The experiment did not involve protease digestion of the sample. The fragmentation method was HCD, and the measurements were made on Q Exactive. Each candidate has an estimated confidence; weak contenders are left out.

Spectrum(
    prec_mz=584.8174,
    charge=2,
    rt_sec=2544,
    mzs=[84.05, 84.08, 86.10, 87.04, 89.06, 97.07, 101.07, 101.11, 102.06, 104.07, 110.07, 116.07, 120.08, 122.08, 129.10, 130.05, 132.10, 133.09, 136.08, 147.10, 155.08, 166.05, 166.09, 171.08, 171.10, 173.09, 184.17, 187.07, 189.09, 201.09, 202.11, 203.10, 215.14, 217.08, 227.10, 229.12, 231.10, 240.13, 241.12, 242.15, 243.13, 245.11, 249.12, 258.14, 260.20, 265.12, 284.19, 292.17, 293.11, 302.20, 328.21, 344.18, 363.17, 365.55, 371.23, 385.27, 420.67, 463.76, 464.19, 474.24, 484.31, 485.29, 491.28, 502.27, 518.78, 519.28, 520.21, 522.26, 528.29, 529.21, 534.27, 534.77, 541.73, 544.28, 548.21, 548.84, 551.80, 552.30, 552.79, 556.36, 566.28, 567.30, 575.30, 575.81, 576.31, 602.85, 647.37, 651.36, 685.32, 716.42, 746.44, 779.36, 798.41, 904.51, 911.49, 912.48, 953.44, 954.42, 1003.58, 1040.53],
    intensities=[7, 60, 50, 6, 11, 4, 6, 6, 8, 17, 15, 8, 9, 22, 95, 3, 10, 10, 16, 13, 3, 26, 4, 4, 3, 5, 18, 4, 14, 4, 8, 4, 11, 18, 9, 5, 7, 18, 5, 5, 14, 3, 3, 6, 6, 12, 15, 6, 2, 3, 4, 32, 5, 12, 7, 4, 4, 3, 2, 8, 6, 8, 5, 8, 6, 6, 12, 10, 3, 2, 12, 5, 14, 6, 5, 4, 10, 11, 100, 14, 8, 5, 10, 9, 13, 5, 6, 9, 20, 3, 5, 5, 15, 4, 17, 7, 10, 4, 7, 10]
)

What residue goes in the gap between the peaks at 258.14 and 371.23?
The two peaks differ by 113.09; this matches leucine or isoleucine (L/I), residue mass 113.08.

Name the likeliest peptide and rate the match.
KELIYKEVM[+15.9949]
ID confidence: very high, 99%

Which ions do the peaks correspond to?
84.05: imm. E-18
84.08: imm. K-17
86.10: imm. L/I
101.11: a1
102.06: imm. E
136.08: imm. Y
166.05: y1
240.13: b2-18
241.12: b2-17
258.14: b2
265.12: y2
371.23: b3
484.31: b4
519.28: internal ELIY
522.26: y4
575.81: p-18(2+)
576.31: p-17(2+)
647.37: b5
685.32: y5
798.41: y6
904.51: b7
911.49: y7
1003.58: b8
1040.53: y8

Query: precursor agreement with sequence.
m/z calculated: 584.8178. Resulting error: -0.6 ppm.